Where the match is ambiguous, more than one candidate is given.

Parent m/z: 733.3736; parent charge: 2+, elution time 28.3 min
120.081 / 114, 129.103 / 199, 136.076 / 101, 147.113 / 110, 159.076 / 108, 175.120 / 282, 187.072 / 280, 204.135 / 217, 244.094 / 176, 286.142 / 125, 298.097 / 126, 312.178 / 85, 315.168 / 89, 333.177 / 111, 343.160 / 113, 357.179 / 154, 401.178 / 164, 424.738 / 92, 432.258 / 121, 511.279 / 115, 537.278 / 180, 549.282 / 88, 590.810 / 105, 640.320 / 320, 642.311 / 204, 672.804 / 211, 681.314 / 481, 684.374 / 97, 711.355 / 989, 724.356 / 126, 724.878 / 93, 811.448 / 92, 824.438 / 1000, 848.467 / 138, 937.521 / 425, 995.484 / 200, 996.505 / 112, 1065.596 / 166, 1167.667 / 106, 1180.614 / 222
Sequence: GEVDQLIAEQAHR (50%); alternatively GEVDQLLAEQAHR (50%)
Mass alone cannot separate the I and L versions.
Observed mass: 1464.733 Da
Identified fragments for the leading candidate:
| m/z | ion |
|---|---|
| 159.076 | a2 |
| 175.120 | y1 |
| 187.072 | b2 |
| 244.094 | internal DQ |
| 286.142 | b3 |
| 312.178 | y2 |
| 343.160 | internal VDQ |
| 357.179 | internal DQL |
| 511.279 | y4 |
| 590.810 | y10++ |
| 640.320 | y5 |
| 642.311 | b6 |
| 711.355 | y6 |
| 824.438 | y7 |
| 937.521 | y8 |
| 1065.596 | y9 |
| 1180.614 | y10 |

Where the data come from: Digestion of the proteins employed trypsin. MS instrument: LTQ Orbitrap Elite | fragmentation: HCD.